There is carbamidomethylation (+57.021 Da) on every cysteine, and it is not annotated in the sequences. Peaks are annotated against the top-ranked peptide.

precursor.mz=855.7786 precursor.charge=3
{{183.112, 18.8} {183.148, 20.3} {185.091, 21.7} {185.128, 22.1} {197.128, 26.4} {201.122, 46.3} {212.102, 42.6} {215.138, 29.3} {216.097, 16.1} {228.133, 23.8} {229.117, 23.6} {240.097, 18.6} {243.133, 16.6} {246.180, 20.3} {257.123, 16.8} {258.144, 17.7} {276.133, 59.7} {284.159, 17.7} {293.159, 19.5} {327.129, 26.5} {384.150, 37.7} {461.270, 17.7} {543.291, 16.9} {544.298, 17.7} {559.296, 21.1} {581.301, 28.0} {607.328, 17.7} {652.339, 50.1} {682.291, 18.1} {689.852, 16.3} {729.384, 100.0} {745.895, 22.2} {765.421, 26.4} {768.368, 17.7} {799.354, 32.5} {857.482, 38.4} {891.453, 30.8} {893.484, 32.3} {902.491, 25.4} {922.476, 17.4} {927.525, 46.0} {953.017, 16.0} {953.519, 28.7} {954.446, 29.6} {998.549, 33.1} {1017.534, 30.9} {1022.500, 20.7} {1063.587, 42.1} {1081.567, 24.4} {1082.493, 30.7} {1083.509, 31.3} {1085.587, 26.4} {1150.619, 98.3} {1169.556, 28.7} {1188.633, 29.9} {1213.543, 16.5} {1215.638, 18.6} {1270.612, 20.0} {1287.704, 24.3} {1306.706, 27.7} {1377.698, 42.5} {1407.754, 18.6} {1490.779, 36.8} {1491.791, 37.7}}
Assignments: 729.384 [y6]; 857.482 [y7]; 1085.587 [y9]; 1377.698 [y11]; 1490.779 [y12]; 745.895 [y12(2+)]; 902.491 [y15(2+)]; 953.017 [y16(2+)]; 1017.534 [y17(2+)]; 1081.567 [y18(2+)]; 276.133 [b3]; 1188.633 [b11]; 893.484 [y15-H2O(2+)]; 953.519 [y16(2+) iso1]; 1491.791 [y12 iso1]
Candidates:
* AGFQQETSLILYEEVKPNLTER	very likely
Molecular formula: C114H181N29O38
Calculated mass: 2564.3122 Da
Mass error: +0.7 ppm
Cleavages seen: 10 of 21

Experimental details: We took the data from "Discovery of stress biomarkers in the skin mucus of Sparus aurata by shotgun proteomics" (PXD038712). The origin of the sample is Sparus aurata. Recorded for this sample: material: skin mucus; treatment: hypoxia. Enzyme used for proteolysis: trypsin. Mass spectrometer used: Q Exactive.